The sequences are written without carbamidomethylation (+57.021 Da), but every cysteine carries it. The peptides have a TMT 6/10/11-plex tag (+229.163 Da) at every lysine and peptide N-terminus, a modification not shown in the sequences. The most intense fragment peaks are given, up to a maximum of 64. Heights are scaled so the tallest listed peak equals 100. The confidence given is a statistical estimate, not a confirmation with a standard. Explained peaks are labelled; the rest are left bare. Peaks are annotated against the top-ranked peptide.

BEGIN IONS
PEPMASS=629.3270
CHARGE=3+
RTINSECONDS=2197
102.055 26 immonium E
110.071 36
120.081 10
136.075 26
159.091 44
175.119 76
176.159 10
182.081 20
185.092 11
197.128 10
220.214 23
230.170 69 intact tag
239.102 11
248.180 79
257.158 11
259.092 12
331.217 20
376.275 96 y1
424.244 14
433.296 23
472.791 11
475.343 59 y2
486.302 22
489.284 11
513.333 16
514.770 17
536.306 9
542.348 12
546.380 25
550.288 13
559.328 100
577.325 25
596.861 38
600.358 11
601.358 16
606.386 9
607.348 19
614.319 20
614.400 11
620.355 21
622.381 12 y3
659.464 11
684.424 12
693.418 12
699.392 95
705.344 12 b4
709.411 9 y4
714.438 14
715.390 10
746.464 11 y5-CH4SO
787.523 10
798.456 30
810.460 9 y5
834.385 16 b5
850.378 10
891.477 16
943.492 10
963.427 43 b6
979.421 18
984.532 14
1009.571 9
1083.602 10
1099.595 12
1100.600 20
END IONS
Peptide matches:
#1 NMTEEEITSM(+15.99)VK (very strong, 99%)
Modifications: oxidation on M10
Chemical formula: C73[13C]8H138N16[15N]2O28S2
Monoisotopic mass: 1884.9578 Da
Intensity explained: 24%
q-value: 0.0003
From protein: Transcriptional regulator (DQK91_08620, A0A6P1ZL39)
Taxon: Oceanidesulfovibrio marinus
Observed mass: 1884.959 Da
Stretches of unproven order: N1-E4
Probable second peptide in the scan: TLDAPAWVR, 2+, precursor 629.36. Ions: 175.119 y1 | 559.328 b3 | 699.392 y6 | 798.456 b6 | 984.532 b7 | 1083.602 b8

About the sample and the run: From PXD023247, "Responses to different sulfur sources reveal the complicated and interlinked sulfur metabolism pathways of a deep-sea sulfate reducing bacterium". organism=Oceanidesulfovibrio marinus. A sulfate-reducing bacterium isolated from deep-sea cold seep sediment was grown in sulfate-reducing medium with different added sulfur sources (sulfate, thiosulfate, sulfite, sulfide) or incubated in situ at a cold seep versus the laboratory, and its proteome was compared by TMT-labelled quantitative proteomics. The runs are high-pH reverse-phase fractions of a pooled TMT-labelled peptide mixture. The sample: run type: fraction series; strain: CS1; material: cells. Proteolytic enzyme: trypsin. MS/MS on Q Exactive Plus, fragmentation by HCD.